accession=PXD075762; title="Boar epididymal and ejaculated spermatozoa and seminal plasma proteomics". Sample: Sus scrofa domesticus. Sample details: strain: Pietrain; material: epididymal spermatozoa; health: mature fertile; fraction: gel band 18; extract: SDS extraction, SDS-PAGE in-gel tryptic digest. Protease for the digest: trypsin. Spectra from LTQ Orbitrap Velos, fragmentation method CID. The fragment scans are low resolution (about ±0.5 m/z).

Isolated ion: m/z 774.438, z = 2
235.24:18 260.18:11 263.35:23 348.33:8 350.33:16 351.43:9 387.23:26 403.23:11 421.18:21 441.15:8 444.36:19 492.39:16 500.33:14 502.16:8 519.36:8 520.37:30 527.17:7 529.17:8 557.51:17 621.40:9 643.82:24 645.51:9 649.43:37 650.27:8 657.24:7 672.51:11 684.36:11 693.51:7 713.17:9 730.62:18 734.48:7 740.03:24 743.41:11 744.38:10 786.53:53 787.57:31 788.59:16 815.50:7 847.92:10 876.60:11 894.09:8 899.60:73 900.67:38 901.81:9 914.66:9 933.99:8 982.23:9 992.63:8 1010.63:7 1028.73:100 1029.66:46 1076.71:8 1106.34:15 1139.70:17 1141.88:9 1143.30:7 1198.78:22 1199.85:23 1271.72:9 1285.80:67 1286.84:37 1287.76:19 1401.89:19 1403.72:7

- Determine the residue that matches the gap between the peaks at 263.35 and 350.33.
  The match is serine (S): gap 86.98, residue mass 87.03.

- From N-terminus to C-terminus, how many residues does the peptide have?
  It contains 14 residues.

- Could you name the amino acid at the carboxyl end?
  Lysine (K).

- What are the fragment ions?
  260.18 = y2+; 444.36 = y4+; 557.51 = y5+; 672.51 = y6+; 786.53 = y7+; 899.60 = y8+; 1028.73 = y9+; 1141.88 = y10+; 1198.78 = y11+; 1285.80 = y12+; 263.35 = b2+; 350.33 = b3+; 520.37 = b5+; 649.43 = b6+; 876.60 = b8+; 1401.89 = b13+; 1010.63 = y9-H2O+; 1271.72 = b12-NH3+; 235.24 = a2+; 492.39 = a5+; 621.40 = a6+; 734.48 = a7+; 1076.71 = a10+; 650.27 = b6+ isotope; 787.57 = y7+ isotope; 900.67 = y8+ isotope; 1029.66 = y9+ isotope; 1286.84 = y12+ isotope

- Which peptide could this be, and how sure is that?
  {"YVSGLEINDIALIK": "very strong, 99%"}

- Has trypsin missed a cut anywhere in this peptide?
  Zero missed sites.

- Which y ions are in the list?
  y2, y4, y5, y6, y7, y8, y9, y10, y11 and y12.

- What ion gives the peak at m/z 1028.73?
  Identity of m/z 1028.73: y9+ - the last 9 residues (EINDIALIK), charge 1+.